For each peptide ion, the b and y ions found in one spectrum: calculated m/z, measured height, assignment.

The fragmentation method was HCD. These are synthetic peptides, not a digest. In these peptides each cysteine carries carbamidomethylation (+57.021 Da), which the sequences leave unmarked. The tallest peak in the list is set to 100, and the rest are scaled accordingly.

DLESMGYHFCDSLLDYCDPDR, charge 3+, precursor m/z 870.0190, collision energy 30
```text
175.119=21 <y1>
229.118=40 <b2>
358.161=15 <b3>
387.199=100 <y3>
413.163=3 <y6^2>
445.193=5 <b4>
502.226=15 <y4>
662.256=27 <y5>
721.771=3 <b12^2>
778.313=2 <b13^2>
796.318=2 <b7>
825.320=45 <y6>
906.869=9 <y14^2>
933.377=5 <b8>
940.346=73 <y7>
988.401=3 <y15^2>
1016.912=7 <y16^2>
1053.431=38 <y8>
1080.446=2 <b9>
1082.432=3 <y17^2>
1125.948=17 <y18^2>
1190.469=9 <y19^2>
1253.547=8 <y10>
1355.503=2 <b11>
1368.574=3 <y11>
1442.535=11 <b12>
1528.604=7 <y12>
1555.619=5 <b13>
1675.673=6 <y13>
```

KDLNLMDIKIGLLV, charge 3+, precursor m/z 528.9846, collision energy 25
```text
118.086=68 <y1>
231.170=21 <y2>
244.129=2 <b2>
357.213=5 <b3>
358.194=2 <b6^2>
378.273=2 <y7^2>
415.707=3 <b7^2>
471.256=10 <b4>
472.250=3 <b8^2>
514.360=4 <y5>
584.340=62 <b5>
592.839=6 <b10^2>
621.350=13 <b11^2>
642.455=13 <y6>
677.892=77 <b12^2>
715.381=21 <b6>
734.434=100 <b13^2>
755.539=10 <y7>
830.408=18 <b7>
870.566=40 <y8>
943.492=31 <b8>
1001.606=3 <y9>
1071.587=3 <b9>
1184.671=2 <b10>
```

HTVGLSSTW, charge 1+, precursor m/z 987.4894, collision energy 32
```text
239.114=100 <b2>
306.145=12 <y2>
338.182=22 <b3>
395.204=36 <b4>
508.288=41 <b5>
595.320=30 <b6>
682.352=13 <b7>
749.383=11 <y7>
783.400=14 <b8>
```

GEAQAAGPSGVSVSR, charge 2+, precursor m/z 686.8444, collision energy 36
```text
175.119=7 <y1>
187.071=38 <b2>
258.108=27 <b3>
262.151=7 <y2>
361.219=3 <y3>
386.167=5 <b4>
394.717=4 <y8^2>
423.227=2 <y9^2>
448.251=11 <y4>
457.204=6 <b5>
528.241=3 <b6>
547.320=3 <y5>
585.263=1 <b7>
604.341=9 <y6>
691.373=6 <y7>
788.426=46 <y8>
845.448=100 <y9>
916.485=74 <y10>
987.522=51 <y11>
1115.580=4 <y12>
1186.617=2 <y13>
```

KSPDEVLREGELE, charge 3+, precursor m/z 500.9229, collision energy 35
```text
148.060=100 <y1>
157.097=2 <b3^2>
216.134=15 <b2>
261.145=17 <y2>
428.214=5 <b4>
463.259=2 <b8^2>
527.780=1 <b9^2>
556.291=6 <b10^2>
557.257=9 <b5>
576.251=1 <y5>
620.812=66 <b11^2>
656.325=4 <b6>
677.354=8 <b12^2>
732.352=5 <y6>
845.436=7 <y7>
1111.574=3 <b10>
1240.617=5 <b11>
```

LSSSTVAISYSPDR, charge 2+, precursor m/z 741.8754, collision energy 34
```text
175.119=36 <y1>
201.123=18 <b2>
288.155=5 <b3>
290.146=1 <y2>
375.187=2 <b4>
387.199=15 <y3>
474.231=21 <y4>
476.235=2 <b5>
575.304=1 <b6>
637.294=22 <y5>
646.341=2 <b7>
724.326=80 <y6>
837.410=51 <y7>
908.447=100 <y8>
1007.516=34 <y9>
1108.563=16 <y10>
1195.595=10 <y11>
1282.627=12 <y12>
1369.659=7 <y13>
```

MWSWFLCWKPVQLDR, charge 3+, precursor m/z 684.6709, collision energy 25
```text
175.119=3 <y1>
318.127=23 <b2>
364.208=2 <y6^2>
403.230=1 <y3>
405.159=4 <b3>
428.256=2 <y7^2>
521.296=1 <y8^2>
531.289=1 <y4>
591.238=1 <b4>
601.311=6 <y9^2>
630.357=1 <y5>
657.853=9 <y10^2>
727.410=15 <y6>
731.387=18 <y11^2>
738.307=1 <b5>
824.427=18 <y12^2>
851.391=1 <b6>
855.505=3 <y7>
867.943=100 <y13^2>
939.447=1 <b14^2>
960.983=20 <y14^2>
1011.422=1 <b7>
1041.584=2 <y8>
1197.501=1 <b8>
1201.615=2 <y9>
1314.699=1 <y10>
1461.767=1 <y11>
```

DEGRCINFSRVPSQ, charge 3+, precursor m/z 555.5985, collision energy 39
```text
147.076=100 <y1>
234.108=8 <y2>
245.077=35 <b2>
302.098=3 <b3>
331.161=33 <y3>
458.199=19 <b4>
586.331=16 <y5>
604.298=13 <y10^2>
667.817=7 <b11^2>
673.363=53 <y6>
710.859=47 <y12^2>
716.344=6 <b12^2>
731.314=21 <b6>
759.860=13 <b13^2>
820.431=41 <y7>
845.357=29 <b7>
934.474=20 <y8>
1079.458=5 <b9>
```